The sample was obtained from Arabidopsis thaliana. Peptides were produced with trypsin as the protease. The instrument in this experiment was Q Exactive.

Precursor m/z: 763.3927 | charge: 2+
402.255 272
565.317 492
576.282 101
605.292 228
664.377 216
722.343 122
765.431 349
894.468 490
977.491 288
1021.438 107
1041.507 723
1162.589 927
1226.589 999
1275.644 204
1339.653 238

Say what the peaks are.
- 565.317: y4
- 664.377: y5 +V
- 765.431: y6 +T
- 894.468: y7 +E
- 1041.507: y8 +M(+15.99)
- 1226.589: y10 +GQ
- 1339.653: y11 +L
- 576.282: y9-H2O²⁺
- 1162.589: y10-CH4SO
- 605.292: y10-NH3²⁺

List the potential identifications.
SVLGQM(+15.99)ETVYLNR (confidence 0.99)

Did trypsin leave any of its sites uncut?
No missed sites.

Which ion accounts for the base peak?
The peak at m/z 1226.589 is the ion y10, which here means the last 10 residues (GQMETVYLNR), charge 1+.

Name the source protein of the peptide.
2-oxoadipate dioxygenase/decarboxylase, chloroplastic (At1g07040, Q9LMJ7), residues 78 to 90.